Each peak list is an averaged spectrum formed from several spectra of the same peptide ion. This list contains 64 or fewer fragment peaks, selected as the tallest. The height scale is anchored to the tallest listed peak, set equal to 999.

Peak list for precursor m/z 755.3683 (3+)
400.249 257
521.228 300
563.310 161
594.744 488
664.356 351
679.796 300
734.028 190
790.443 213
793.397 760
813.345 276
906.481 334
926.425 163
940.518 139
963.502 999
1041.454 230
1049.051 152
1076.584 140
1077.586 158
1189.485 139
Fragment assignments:
m/z 400.249: y4
m/z 563.310: y5
m/z 664.356: y6
m/z 793.397: y7
m/z 906.481: y8
m/z 963.502: y9
m/z 1076.584: y10
m/z 813.345: b7
m/z 926.425: b8
m/z 1041.454: b9
m/z 521.228: b9 2+
m/z 594.744: b10 2+
m/z 679.796: b12 2+
m/z 734.028: parent-CH4SO 3+
m/z 1077.586: y10 iso1
Top hit: IGHFDNEIDM(+15.99)LGLETYPGVK [99%]
PTMs: oxidation on M10 | Monoisotopic mass: 2263.0831 Da | Matched intensity: 89% | Bond coverage: 10 of 19 | Residues whose order the peaks leave open: I1-E7, P17-K20

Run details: Organism(s): Zea mays. Fragmentation type: CID.